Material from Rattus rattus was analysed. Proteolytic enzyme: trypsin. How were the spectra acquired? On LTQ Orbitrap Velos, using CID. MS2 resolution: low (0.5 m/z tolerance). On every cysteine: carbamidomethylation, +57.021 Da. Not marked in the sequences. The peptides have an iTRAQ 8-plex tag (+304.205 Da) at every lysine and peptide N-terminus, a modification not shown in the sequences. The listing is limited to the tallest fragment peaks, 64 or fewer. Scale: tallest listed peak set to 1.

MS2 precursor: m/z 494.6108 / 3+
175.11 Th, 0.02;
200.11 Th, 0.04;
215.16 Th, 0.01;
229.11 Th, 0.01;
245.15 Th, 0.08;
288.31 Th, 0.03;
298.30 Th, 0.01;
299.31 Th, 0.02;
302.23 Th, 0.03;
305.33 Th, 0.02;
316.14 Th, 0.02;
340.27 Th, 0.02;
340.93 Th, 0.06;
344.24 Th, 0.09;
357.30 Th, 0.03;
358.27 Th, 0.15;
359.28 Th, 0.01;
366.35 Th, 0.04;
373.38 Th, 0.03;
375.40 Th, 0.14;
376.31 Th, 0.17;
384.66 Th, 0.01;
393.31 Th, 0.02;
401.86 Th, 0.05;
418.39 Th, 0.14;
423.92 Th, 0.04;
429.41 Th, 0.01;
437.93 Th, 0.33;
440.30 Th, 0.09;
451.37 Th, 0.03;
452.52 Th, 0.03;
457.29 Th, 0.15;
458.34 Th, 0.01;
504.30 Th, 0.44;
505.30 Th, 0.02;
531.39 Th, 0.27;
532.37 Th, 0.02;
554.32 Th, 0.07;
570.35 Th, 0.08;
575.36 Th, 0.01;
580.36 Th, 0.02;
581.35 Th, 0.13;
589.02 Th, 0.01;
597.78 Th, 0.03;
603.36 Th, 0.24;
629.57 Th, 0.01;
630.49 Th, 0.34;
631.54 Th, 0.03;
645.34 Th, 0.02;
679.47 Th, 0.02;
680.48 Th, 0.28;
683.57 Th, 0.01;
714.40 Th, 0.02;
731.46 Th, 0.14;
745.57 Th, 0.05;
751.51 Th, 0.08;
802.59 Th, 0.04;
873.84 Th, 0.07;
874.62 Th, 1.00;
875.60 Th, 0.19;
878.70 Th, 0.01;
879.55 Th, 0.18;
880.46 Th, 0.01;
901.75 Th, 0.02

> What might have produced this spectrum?
FEVAQVESLR, very high

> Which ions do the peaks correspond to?
  288.31 y2
  375.40 y3
  504.30 y4
  603.36 y5
  302.23 y5++
  731.46 y6
  366.35 y6++
  802.59 y7
  401.86 y7++
  451.37 y8++
  581.35 b2
  680.48 b3
  751.51 b4
  376.31 b4++
  879.55 b5
  440.30 b5++
  554.32 b7++
  597.78 b8++
  358.27 y3-NH3
  359.28 y3-NH3 iso1
  505.30 y4 iso1
  880.46 b5 iso1

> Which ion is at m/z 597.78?
The m/z 597.78 peak is b8++, meaning the first 8 residues (FEVAQVES), charge 2+.

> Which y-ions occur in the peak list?
y2, y3, y4, y5, y6, y7 and y8.